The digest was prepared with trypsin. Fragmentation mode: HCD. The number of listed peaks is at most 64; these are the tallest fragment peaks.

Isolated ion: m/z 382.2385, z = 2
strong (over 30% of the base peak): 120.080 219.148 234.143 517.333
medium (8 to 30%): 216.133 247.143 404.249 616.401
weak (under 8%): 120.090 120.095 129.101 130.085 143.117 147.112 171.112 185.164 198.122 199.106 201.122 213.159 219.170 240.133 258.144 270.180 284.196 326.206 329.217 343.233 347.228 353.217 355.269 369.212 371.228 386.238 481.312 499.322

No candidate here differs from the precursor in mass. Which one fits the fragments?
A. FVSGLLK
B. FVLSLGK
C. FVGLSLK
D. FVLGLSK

D, FVLGLSK.

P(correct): 99%
Identified fragments: immonium F = 120.080, y1-H2O = 129.101, y1-NH3 = 130.085, int LG-CO = 143.117, y1 = 147.112, int LG = 171.112, int VL-CO = 185.164, int LS = 201.122, int VL = 213.159, y2-H2O = 216.133, a2 = 219.148, y2 = 234.143, int GLS-H2O = 240.133, b2 = 247.143, int GLS = 258.144, int VLG = 270.180, int LGL = 284.196, y3-H2O = 329.217, y3 = 347.228, int LGLS = 371.228, y4-H2O = 386.238, y4 = 404.249, y5-H2O = 499.322, y5 = 517.333, y6 = 616.401